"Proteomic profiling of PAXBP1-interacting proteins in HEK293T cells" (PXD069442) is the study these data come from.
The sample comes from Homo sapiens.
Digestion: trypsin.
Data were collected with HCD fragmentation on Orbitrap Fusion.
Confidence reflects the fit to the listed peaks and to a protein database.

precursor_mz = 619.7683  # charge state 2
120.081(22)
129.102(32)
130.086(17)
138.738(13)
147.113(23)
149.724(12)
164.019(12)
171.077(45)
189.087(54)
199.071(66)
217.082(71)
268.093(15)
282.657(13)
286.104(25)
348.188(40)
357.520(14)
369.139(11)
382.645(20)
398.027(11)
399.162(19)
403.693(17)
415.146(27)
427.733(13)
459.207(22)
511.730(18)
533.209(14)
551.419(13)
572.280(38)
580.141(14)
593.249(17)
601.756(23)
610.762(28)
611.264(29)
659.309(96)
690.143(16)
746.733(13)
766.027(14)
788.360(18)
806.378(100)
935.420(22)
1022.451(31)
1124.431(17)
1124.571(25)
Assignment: ESSEFSSHSNK [99%]
Molecular formula: C50H75N15O22 | Precursor error: +0.8 ppm | Backbone bonds with an ion: 7 of 10 | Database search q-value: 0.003 | Protein: PAX3- and PAX7-binding protein 1 (PAXBP1, Q9Y5B6) | Location: 494-504 | Taxon: Homo sapiens | Precursor neutral mass: 1237.522 Da | Order taken from the database: E1-S2, S7-H8, S9-N10
Fragment matches: 147.113 is y_1; 348.188 is y_3; 572.280 is y_5; 659.309 is y_6; 806.378 is y_7; 403.693 is y_7(2+); 935.420 is y_8; 1022.451 is y_9; 511.730 is y_9(2+); 217.082 is b_2; 129.102 is y_1-H2O; 130.086 is y_1-NH3; 459.207 is y_8-H2O(2+); 199.071 is b_2-H2O; 286.104 is b_3-H2O; 415.146 is b_4-H2O; 189.087 is a_2; 610.762 is p-H2O(2+); 399.162 is internal-SSHS; 120.081 is imm. F; 611.264 is p-H2O(2+) iso1